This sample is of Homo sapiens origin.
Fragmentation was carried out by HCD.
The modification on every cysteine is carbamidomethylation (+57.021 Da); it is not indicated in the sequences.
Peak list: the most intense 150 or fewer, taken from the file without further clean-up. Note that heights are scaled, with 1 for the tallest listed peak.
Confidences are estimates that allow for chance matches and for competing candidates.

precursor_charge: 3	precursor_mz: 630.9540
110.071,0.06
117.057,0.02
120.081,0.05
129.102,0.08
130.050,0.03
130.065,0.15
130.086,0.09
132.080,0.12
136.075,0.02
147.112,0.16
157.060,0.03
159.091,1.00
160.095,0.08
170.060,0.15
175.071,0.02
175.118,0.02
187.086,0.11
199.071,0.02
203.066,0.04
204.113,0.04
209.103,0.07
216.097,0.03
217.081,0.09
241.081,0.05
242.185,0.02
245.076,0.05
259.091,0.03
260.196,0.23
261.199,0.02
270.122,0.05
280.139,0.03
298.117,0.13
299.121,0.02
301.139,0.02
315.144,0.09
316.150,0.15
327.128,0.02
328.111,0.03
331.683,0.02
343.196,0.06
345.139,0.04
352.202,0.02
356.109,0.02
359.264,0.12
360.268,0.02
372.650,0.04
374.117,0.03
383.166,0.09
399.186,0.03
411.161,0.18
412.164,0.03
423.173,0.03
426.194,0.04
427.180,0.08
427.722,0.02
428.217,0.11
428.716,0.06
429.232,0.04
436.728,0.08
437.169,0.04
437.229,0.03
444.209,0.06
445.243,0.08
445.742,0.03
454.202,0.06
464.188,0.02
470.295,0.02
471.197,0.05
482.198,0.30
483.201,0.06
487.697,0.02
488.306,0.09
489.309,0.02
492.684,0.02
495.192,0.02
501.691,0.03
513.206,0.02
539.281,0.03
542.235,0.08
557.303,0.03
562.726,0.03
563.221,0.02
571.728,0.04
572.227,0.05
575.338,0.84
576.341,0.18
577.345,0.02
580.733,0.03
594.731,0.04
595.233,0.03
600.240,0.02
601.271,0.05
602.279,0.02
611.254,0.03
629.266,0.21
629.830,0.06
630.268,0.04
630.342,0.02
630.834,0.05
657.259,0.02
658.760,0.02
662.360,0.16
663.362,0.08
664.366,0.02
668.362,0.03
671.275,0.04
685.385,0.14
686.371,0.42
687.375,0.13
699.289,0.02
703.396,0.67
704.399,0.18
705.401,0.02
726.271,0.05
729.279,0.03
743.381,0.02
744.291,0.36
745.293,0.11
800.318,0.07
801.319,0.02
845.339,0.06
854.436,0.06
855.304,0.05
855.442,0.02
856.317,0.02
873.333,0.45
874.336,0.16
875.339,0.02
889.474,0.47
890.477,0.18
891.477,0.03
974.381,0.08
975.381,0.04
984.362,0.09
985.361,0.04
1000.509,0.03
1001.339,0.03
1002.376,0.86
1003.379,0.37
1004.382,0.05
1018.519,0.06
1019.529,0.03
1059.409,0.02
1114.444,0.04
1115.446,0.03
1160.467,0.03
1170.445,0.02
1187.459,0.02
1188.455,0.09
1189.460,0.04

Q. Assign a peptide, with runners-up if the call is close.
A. SDAHAFDEEWQSEVLK - very high

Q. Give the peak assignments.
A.
147.11	y1
260.20	y2
359.26	y3
488.31	y4
575.34	y5
703.40	y6
352.20	y6^2
889.47	y7
445.24	y7^2
1018.52	y8
203.07	b2
411.16	b4
482.20	b5
629.27	b6
744.29	b7
372.65	b7^2
873.33	b8
437.17	b8^2
1002.38	b9
501.69	b9^2
1188.46	b10
594.73	b10^2
658.76	b11^2
129.10	y1-18
130.09	y1-17
242.19	y2-18
470.30	y4-18
685.39	y6-18
686.37	y6-17
343.20	y6-18^2
436.73	y7-17^2
1000.51	y8-18
464.19	b5-18
611.25	b6-18
984.36	b9-18
492.68	b9-18^2
1170.45	b10-18
175.07	a2
383.17	a4
454.20	a5
601.27	a6
845.34	a8
974.38	a9
1160.47	a10
199.07	int SE-18
209.10	int AH
216.10	int QS
217.08	int SE
241.08	int EE-18
245.08	int DE
259.09	int EE
280.14	int AHA
315.14	int WQ
316.15	int SEV
327.13	int QSE-18
345.14	int QSE
356.11	int DEE-18
374.12	int DEE
429.23	int SEVL
444.21	int QSEV
471.20	int HAFD
110.07	imm H
120.08	imm F
159.09	imm W
160.10	imm W+i
261.20	y2+i
360.27	y3+i
412.16	b4+i
437.23	y7-17^2+i
445.74	y7^2+i
483.20	b5+i
489.31	y4+i
576.34	y5+i
577.35	y5+2i
595.23	b10^2+i
602.28	a6+i
630.27	b6+i
687.38	y6-17+i
704.40	y6+i
705.40	y6+2i
745.29	b7+i
874.34	b8+i
875.34	b8+2i
890.48	y7+i
891.48	y7+2i
975.38	a9+i
985.36	b9-18+i
1003.38	b9+i
1004.38	b9+2i
1019.53	y8+i
1189.46	b10+i

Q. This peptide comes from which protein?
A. Myeloid leukemia factor 1 (MLF1, P58340), residues 190 to 205.

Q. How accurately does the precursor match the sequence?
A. Calculated m/z 630.9550 implies an error of -1.6 ppm.

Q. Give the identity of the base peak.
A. m/z 159.091 is due to imm W, that is, the immonium ion of tryptophan.

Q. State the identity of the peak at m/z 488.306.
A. You are looking at y4 at m/z 488.306, which corresponds to the last 4 residues (EVLK), charge 1+.